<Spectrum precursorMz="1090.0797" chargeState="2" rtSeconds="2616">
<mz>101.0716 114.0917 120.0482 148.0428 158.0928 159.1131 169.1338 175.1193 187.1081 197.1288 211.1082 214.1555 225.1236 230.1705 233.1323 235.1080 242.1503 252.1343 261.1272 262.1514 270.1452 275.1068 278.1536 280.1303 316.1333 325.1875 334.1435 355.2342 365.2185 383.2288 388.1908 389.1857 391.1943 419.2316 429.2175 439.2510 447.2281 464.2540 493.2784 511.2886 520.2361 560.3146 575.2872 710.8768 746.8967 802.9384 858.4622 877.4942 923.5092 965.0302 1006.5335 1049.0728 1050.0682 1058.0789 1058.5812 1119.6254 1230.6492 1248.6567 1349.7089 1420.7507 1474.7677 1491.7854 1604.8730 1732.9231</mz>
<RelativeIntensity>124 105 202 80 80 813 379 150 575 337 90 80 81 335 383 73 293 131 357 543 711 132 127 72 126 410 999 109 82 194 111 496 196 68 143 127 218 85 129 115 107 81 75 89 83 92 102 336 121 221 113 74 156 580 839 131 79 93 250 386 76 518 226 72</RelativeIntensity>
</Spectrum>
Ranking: {"SVM(ox)LQIAATELEK(tmt)EESR": 0.99}
Modifications: oxidation on M3 and a TMT 6/10/11-plex tag on K13
Calculated monoisotopic mass: 2178.1405 Da
Precursor error: +2.0 ppm
Matched intensity: 77%
Cleavages seen: 15 of 16
Protein match: Troponin I, fast skeletal muscle (Tnni2, P13412)
Residues whose order the peaks leave open: S1-V2
Labelled peaks: 175.1193 y1, 262.1514 y2, 391.1943 y3, 520.2361 y4, 877.4942 y5, 1006.5335 y6, 1119.6254 y7, 1248.6567 y8, 1349.7089 y9, 1420.7507 y10, 710.8768 y10^2, 1491.7854 y11, 1604.8730 y12, 802.9384 y12^2, 1732.9231 y13, 923.5092 y14^2, 187.1081 b2, 334.1435 b3, 447.2281 b4, 575.2872 b5, 158.0928 y1-NH3, 1230.6492 y8-H2O, 1474.7677 y11-NH3, 858.4622 y13-NH3^2, 270.1452 b3-CH4SO, 316.1333 b3-H2O, 383.2288 b4-CH4SO, 429.2175 b4-H2O, 511.2886 b5-CH4SO, 159.1131 a2, 419.2316 a4, 1058.0789 precursor-CH4SO^2, 214.1555 int LQ-CO, 233.1323 int M(ox)L-CO, 242.1503 int LQ, 261.1272 int M(ox)L, 355.2342 int LQI, 389.1857 int M(ox)LQ, 101.0716 imm. Q, 230.1705 tag ion, 1058.5812 precursor-CH4SO^2 iso1

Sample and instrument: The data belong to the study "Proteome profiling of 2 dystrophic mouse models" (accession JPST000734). Species of origin: Mus musculus. Sample details: strain: C57BL/6 background; material: tibialis anterior muscle; health: mixed: healthy and Duchenne muscular dystrophy models; time: 16 weeks of age; multiplexed genotypes: wild type, mdx, mdx52 (3 mice each); fraction: IEF fraction 55. The proteins were cleaved with trypsin. Instrument: Q Exactive (fragmentation by HCD).